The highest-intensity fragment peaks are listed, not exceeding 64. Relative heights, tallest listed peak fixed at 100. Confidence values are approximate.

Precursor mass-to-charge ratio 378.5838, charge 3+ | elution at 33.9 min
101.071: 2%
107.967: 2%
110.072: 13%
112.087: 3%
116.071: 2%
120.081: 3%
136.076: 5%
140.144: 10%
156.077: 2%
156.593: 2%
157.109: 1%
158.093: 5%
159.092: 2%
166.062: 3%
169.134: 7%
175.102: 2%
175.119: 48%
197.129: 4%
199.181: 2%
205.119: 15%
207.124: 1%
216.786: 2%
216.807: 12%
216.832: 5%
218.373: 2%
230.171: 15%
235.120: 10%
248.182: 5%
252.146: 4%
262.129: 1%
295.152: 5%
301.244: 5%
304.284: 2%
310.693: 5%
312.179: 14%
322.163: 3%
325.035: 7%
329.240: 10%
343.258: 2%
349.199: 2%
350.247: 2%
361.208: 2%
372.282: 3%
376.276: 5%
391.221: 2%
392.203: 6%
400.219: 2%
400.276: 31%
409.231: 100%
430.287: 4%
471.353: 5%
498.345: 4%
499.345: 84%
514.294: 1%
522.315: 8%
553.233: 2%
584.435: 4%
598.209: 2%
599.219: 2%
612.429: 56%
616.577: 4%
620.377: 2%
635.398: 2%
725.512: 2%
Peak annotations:
409.231  y3
499.345  b3
612.429  b4
175.119  y1
400.276  b2
205.119  y3²⁺
230.171  cleaved tag
312.179  y2
110.072  imm. H
235.120  internal PH
329.240  b1
522.315  y4
392.203  y3-NH3
301.244  a1
158.093  y1-NH3
295.152  y2-NH3
471.353  a3
584.435  a4
112.087  imm. R-NH3
372.282  a2
391.221  y3-H2O
635.398  y5
725.512  b5
156.593  y2²⁺
157.109  y1-H2O
207.124  internal PH-CO
Peptide call: (+229.16)-VAVLIPHR
Confidence: 0.99
Modifications: a TMT 6/10/11-plex tag on the N-terminus; Elemental formula: C50[13C]4H93N14[15N]O11; Calculated monoisotopic mass: 1132.7284 Da; Error: +1.1 ppm; Explained intensity: 78%; Backbone bonds with an ion: 7 of 7; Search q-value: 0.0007; Protein match: Beta-1,4-galactosyltransferase 4 (B4galt4, Q66HH1); Precursor neutral mass: 1132.730 Da; Residues whose order the peaks leave open: none

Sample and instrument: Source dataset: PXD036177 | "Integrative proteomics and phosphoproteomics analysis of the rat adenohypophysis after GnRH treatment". Species of origin: Rattus norvegicus. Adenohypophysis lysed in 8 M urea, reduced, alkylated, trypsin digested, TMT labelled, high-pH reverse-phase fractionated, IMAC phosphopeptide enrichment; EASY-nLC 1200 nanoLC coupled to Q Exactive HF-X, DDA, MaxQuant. Sample conditions: material: adenohypophysis; multiplexed conditions: negative control and GnRH (gonadorelin) treated. The peptides result from digestion with trypsin. Precursor fragmentation: HCD.